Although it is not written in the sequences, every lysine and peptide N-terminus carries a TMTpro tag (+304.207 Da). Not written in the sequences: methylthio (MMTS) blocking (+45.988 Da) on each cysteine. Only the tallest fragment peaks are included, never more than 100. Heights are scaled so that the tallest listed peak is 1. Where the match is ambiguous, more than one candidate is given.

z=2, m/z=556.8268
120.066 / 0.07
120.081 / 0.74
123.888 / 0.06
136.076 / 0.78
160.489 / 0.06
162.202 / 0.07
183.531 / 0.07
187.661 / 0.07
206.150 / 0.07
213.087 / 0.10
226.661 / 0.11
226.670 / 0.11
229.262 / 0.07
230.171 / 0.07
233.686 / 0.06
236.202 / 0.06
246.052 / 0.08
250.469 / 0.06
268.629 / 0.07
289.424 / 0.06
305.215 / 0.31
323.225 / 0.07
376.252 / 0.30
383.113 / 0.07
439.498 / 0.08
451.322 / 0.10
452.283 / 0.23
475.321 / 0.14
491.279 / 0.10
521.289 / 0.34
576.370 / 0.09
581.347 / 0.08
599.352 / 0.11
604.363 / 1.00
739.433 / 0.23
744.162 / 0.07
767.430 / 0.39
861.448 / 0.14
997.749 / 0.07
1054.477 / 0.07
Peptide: AVEYLTL
Probability: 70%
Precursor neutral mass: 1111.639 Da
Peak identities:
136.076: imm(Y)
305.215: cleaved tag
376.252: b1+
475.321: b2+
491.279: y4-H2O+
576.370: a3+
604.363: b3+
739.433: a4+
767.430: b4+

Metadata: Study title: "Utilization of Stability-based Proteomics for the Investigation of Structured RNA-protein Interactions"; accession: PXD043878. The sample material stems from Homo sapiens. Protease used: trypsin. Spectra were acquired by HCD fragmentation; the instrument was Orbitrap Exploris 480.